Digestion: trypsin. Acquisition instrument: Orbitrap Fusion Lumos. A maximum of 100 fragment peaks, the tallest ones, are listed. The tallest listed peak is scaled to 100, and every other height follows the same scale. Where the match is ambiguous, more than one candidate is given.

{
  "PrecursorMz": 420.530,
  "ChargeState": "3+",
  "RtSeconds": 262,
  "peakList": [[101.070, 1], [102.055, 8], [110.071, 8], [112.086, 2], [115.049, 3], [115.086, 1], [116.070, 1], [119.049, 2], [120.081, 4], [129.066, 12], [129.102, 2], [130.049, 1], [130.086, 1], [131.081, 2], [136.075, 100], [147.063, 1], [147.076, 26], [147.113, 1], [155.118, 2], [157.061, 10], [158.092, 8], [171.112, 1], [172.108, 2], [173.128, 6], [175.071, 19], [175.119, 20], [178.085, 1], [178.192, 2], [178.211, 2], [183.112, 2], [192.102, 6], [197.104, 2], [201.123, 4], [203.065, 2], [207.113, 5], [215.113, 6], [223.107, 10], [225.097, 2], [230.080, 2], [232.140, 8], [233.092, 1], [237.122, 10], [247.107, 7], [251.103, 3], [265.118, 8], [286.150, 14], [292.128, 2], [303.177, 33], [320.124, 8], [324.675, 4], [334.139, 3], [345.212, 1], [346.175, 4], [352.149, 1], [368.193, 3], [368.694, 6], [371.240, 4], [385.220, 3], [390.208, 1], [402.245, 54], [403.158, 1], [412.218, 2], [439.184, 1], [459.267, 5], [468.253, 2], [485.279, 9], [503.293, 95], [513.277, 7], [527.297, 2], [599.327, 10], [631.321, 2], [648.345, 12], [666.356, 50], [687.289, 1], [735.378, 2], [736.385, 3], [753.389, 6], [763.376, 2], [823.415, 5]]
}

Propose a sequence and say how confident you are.
SDSFSHNNPVR, secure, 99%

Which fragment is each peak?
- 175.119: y1+
- 371.240: y3+
- 485.279: y4+
- 599.327: y5+
- 736.385: y6+
- 368.694: y6++
- 823.415: y7+
- 412.218: y7++
- 203.065: b2+
- 158.092: y1-NH3+
- 468.253: y4-NH3+
- 175.071: a2+
- 110.071: immonium H
- 112.086: immonium R-NH3
- 120.081: immonium F

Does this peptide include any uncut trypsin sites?
Missed cleavages: none.

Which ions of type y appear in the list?
y1, y3, y4, y5, y6 and y7.

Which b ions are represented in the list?
b2.